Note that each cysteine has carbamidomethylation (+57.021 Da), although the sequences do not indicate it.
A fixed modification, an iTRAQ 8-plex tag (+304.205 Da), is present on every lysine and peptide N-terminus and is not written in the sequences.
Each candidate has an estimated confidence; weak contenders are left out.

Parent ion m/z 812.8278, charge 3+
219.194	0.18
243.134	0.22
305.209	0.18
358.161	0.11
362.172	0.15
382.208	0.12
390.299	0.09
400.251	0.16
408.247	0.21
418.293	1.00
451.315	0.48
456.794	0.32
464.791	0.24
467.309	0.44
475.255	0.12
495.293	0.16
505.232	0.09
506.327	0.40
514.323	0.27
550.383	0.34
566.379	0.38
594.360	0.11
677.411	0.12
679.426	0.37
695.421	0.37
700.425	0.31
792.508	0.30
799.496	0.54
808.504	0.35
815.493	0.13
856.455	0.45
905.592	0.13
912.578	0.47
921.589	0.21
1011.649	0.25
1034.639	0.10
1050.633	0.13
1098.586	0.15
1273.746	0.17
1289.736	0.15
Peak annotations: no assignments
Interpretation: unknown

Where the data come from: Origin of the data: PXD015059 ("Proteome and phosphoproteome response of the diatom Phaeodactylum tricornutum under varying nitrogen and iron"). Sample from Phaeodactylum tricornutum. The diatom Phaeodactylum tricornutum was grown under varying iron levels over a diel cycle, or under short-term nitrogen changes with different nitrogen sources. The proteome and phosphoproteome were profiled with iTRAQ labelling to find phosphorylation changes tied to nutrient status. Sample conditions: material: cells. Digested with trypsin. The data come from LTQ Orbitrap Velos.